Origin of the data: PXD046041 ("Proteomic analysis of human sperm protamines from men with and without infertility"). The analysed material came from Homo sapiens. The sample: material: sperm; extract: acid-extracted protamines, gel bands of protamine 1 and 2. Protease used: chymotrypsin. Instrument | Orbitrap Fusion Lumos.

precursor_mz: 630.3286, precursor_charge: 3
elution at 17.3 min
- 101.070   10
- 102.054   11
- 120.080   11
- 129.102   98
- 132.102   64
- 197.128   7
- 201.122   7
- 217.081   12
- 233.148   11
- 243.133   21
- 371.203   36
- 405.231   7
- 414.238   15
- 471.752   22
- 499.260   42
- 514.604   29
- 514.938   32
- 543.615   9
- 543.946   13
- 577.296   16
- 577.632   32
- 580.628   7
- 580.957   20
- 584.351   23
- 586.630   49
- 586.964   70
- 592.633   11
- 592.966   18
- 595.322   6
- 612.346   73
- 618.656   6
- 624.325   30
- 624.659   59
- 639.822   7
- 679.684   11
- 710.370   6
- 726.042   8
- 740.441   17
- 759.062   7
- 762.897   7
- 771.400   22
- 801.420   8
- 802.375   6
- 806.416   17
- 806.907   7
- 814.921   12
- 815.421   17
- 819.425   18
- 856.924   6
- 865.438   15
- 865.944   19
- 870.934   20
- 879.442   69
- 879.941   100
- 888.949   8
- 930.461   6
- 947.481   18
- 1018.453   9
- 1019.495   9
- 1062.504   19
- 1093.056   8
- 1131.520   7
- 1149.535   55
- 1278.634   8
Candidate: RVDQLKSDQSRLDSEL (secure)
Modifications: none
Theoretical neutral mass: 1887.9650 Da
Explained intensity: 58%
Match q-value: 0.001
Protein match: Keratin, type II cytoskeletal 1 (KRT1, P04264)
Protein positions: 241-256
Organism: Homo sapiens
Specificity: one end was not made by the enzyme
Stretches of unproven order: R1-D3, S10-D13
Fragment assignments: 879.941 b15²⁺ isotope; 612.346 b5; 879.442 b15²⁺; 132.102 y1; 624.659 precursor-H2O³⁺ isotope; 1149.535 y10; 499.260 b4; 371.203 b3; 624.325 precursor-H2O³⁺; 584.351 a5; 771.400 b13²⁺; 471.752 b8²⁺; 243.133 y2-H2O; 870.934 b15-NH3²⁺; 1062.504 y9; 947.481 y8; 819.425 y7; 815.421 b14²⁺ isotope; 740.441 b6; 414.238 b7²⁺; 217.081 internal-SE; 814.921 b14²⁺; 120.080 b2-NH3²⁺; 102.054 imm E; 101.070 imm Q; 762.897 b13-NH3²⁺; 405.231 b7-H2O²⁺; 1131.520 y10-H2O; 595.322 b5-NH3